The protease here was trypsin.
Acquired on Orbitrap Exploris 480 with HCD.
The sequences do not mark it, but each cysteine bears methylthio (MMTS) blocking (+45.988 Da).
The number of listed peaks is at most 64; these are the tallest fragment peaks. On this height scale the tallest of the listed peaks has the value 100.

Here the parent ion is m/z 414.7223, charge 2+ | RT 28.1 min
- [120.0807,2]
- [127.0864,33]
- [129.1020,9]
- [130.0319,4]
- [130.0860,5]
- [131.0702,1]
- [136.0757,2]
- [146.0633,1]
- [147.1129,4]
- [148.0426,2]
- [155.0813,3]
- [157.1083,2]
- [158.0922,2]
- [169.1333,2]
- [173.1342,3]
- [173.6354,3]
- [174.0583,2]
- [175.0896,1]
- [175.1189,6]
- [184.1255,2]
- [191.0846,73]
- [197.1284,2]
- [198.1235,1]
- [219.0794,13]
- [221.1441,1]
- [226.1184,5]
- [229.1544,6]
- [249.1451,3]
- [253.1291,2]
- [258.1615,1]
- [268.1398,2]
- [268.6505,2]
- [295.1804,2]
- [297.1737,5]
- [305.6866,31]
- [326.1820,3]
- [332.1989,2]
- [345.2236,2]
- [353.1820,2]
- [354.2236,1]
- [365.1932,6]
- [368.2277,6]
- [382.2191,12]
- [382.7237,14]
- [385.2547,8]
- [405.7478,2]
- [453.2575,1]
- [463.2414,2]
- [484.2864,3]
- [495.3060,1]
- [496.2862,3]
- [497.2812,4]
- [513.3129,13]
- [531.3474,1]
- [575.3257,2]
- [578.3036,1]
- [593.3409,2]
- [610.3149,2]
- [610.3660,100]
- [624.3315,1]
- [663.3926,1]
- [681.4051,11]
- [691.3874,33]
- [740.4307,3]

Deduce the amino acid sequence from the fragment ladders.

The precursor at m/z 414.7223 with charge 2+ has a neutral mass of 827.430 Da.

y fragments, read from the C-terminus, starting with one water and one proton (19.018):
y2 229.1544: +210.1366 = possibly L/I + P
y3 385.2547: +156.1003 = R
y4 513.3129: +128.0582 = Q
y5 610.3660: +97.0531 = P
y6 681.4051: +71.0391 = A
Step from the last y ion to MH+: 147.03 = M(+15.99)

Partial sequence: M[Oxidation]APQR[gap 210.1366].

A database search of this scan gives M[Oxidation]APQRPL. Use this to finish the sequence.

PL weighs 210.137, for the gap of 210.1366.
Its calculated mass is 827.432 Da, and the precursor gives 827.430.

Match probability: 99%
Annotated peaks: 610.37: y(5), 191.08: a(2), 305.69: y(5)++, 382.72: precursor-CH4SO++, 513.31: y(4), 219.08: b(2), 382.22: internal PQR, 681.41: y(6), 385.25: y(3), 368.23: y(3)-NH3, 229.15: y(2), 226.12: internal PQ, 297.17: y(5)-NH3++, 155.08: b(2)-CH4SO, 496.29: y(4)-NH3, 593.34: y(5)-NH3, 495.31: y(4)-H2O, 198.12: internal PQ-CO, 453.26: internal APQR